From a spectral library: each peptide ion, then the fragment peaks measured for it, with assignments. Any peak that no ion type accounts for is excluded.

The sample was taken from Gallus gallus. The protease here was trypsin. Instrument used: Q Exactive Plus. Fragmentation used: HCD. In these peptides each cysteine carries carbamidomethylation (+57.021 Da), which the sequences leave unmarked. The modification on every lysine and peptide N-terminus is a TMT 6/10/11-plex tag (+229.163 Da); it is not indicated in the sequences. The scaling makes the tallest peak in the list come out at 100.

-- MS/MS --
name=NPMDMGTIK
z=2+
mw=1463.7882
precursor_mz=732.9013
Peak,m/z,int,Annotation
1,230.169,100,intact tag
2,316.217,11,a1
3,344.124,4,PMD internal
4,344.212,43,b1
5,376.275,63,y1
6,489.358,13,y2
7,647.432,8,y4
8,687.328,22,b4
9,778.462,21,y5
10,875.394,5,b6
11,876.465,37,y6-NH3
12,893.492,11,y6
13,976.441,6,b7
14,1121.587,28,y8
Reliability: high

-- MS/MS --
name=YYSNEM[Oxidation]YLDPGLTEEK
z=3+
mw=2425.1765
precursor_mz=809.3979
Peak,m/z,int,Annotation
1,102.055,9,E immonium
2,136.076,82,Y immonium
3,155.081,48,PG internal
4,185.092,4,DP-CO internal
5,213.087,15,DP internal
6,230.170,63,intact tag
7,249.159,8,YL-CO internal
8,259.075,6,EM[Oxidation]-H2O internal
9,268.164,20,PGL internal
10,270.108,16,DPG internal
11,277.085,8,EM[Oxidation] internal
12,277.154,4,YL internal
13,283.110,9,M[Oxidation]Y-CO internal
14,311.105,4,M[Oxidation]Y internal
15,365.236,6,a1
16,369.212,6,PGLT internal
17,376.276,59,y1
18,391.128,5,NEM[Oxidation] internal
19,392.180,9,YLD internal
20,393.233,18,b1
21,487.307,6,y2-H2O
22,492.782,11,y7-H2O++
23,498.255,4,PGLTE internal
24,501.787,41,y7++
25,505.318,54,y2
26,556.296,26,b2
27,616.346,7,y3-H2O
28,625.316,4,b3-H2O
29,634.360,43,y3
30,643.328,20,b3
31,717.403,5,y4-H2O
32,729.373,4,a4
33,735.407,88,y4
34,757.370,40,b4
35,848.490,17,y5
36,858.414,11,a5
37,886.413,62,b5
38,905.517,26,y6
39,969.445,21,b6-CH4SO
40,1002.565,100,y7
41,1033.448,49,b6
42,1099.583,4,y8-H2O
43,1117.591,14,y8
44,1132.514,13,b7-CH4SO
45,1168.513,6,a7
46,1196.512,20,b7
47,1245.597,4,b8-CH4SO
48,1309.587,8,b8
49,1360.623,32,b9-CH4SO
50,1424.621,19,b9
Reliability: high

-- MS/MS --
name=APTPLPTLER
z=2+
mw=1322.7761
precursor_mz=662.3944
Peak,m/z,int,Annotation
1,102.055,2,E immonium
2,112.087,4,R-NH3 immonium
3,158.092,4,y1-NH3
4,171.113,7,PT-CO internal
5,175.119,38,y1
6,181.097,8,PT-H2O internal
7,183.149,6,PL-CO internal
8,199.108,12,PT internal
9,211.144,3,PL internal
10,230.170,100,intact tag
11,243.133,3,LE internal
12,273.212,49,a1
13,287.134,4,y2-NH3
14,294.180,6,TPL-H2O internal
15,301.207,71,b1
16,304.163,2,y2
17,308.176,2,y5++
18,312.191,4,TPL internal
19,398.261,4,b2
20,400.219,3,y3-NH3
21,409.245,3,PTPL internal
22,413.243,3,y7++
23,417.245,3,y3
24,441.232,6,PTLE internal
25,471.309,5,a3
26,481.297,3,b3-H2O
27,499.306,15,b3
28,598.318,11,y5-NH3
29,615.343,14,y5
30,653.391,4,precursor-H2O++
31,653.885,3,precursor-NH3++
32,681.448,11,a5
33,709.443,26,b5
34,728.432,2,y6
35,808.456,3,y7-NH3
36,825.481,17,y7
37,889.530,2,b7-H2O
38,907.543,5,b7
39,926.527,3,y8
40,1005.576,5,y9-H2O
41,1006.563,5,y9-NH3
42,1020.630,2,b8
43,1023.581,61,y9
44,1149.658,6,b9
Reliability: high